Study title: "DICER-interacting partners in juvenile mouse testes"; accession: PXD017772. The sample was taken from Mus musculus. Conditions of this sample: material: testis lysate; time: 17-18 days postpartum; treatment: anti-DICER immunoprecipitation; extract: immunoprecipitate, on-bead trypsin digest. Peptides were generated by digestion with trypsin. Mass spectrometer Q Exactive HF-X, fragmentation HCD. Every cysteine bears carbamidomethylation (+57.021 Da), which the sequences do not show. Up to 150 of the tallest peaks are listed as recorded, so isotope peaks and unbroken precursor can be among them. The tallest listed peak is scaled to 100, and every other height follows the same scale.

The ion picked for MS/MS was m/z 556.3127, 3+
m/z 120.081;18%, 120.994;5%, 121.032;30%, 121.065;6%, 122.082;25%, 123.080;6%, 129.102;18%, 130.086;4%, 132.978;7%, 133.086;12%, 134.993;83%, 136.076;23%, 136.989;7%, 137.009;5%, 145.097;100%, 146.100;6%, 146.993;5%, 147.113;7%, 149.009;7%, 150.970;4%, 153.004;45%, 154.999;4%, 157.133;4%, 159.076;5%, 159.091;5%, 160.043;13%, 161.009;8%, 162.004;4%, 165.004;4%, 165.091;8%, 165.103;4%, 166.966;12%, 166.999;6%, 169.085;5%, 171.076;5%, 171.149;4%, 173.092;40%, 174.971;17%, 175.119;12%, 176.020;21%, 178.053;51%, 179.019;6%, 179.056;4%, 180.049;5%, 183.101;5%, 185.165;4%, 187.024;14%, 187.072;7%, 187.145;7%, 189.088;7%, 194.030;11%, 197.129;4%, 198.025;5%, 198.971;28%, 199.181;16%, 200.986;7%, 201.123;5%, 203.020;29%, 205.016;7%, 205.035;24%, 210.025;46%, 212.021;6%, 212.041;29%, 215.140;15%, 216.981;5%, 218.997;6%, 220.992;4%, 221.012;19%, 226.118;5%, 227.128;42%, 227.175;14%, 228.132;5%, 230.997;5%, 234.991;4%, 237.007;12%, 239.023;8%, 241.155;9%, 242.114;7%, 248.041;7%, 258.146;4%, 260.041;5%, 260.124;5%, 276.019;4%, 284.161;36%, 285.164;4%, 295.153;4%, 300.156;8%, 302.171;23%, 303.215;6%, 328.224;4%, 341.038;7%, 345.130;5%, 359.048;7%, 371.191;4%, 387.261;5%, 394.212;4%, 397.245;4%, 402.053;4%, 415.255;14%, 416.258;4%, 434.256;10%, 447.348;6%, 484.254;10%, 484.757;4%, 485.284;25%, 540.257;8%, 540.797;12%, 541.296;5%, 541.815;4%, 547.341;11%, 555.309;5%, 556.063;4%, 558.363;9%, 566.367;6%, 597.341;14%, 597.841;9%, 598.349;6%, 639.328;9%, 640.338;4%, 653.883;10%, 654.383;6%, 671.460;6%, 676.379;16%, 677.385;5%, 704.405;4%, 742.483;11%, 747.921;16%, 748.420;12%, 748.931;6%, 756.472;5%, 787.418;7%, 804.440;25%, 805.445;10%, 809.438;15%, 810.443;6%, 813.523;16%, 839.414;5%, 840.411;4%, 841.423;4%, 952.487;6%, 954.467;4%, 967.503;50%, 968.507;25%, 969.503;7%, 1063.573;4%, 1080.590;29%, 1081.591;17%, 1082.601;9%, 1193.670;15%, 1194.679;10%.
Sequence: TASTLLLYQELMRK
Posterior probability: 0.99
Mass error: +2.3 ppm
Matched intensity: 37%
Protein: Serine/threonine-protein kinase TBK1 (Tbk1, Q9WUN2)
Location: 428-441
Species: Mus musculus
Peaks accounted for:
* 145.097 = a2
* 967.503 = y7
* 173.092 = b2
* 284.161 = internal STL-H2O
* 1080.590 = y8
* 968.507 = y7 M+1
* 804.440 = y6
* 136.076 = immonium Y
* 302.171 = internal STL
* 129.102 = y1-H2O
* 1081.591 = y8 M+1
* 747.921 = y12++
* 676.379 = y5
* 1193.670 = y9
* 415.255 = internal STLL
* 597.341 = y9++
* 748.420 = y12++ M+1
* 540.797 = y8++
* 547.341 = y4
* 653.883 = y10++
* 484.254 = y7++
* 805.445 = y6 M+1
* 434.256 = y3
* 1194.679 = y9 M+1
* 1082.601 = y8 M+2
* 597.841 = y9++ M+1
* 242.114 = b3-H2O
* 969.503 = y7 M+2
* 787.418 = y6-NH3
* 147.113 = y1
* 303.215 = y2
* 654.383 = y10++ M+1
* 146.100 = a2 M+1
* 541.296 = y8++ M+1
* 677.385 = y5 M+1
* 260.124 = b3
* 704.405 = y11++
* 328.224 = internal TLL
* 1063.573 = y8-NH3
* 371.191 = internal QEL
* 394.212 = y6-NH3++
* 484.757 = y7++ M+1
* 130.086 = y1-NH3
* 416.258 = internal STLL M+1
* 285.164 = internal STL-H2O M+1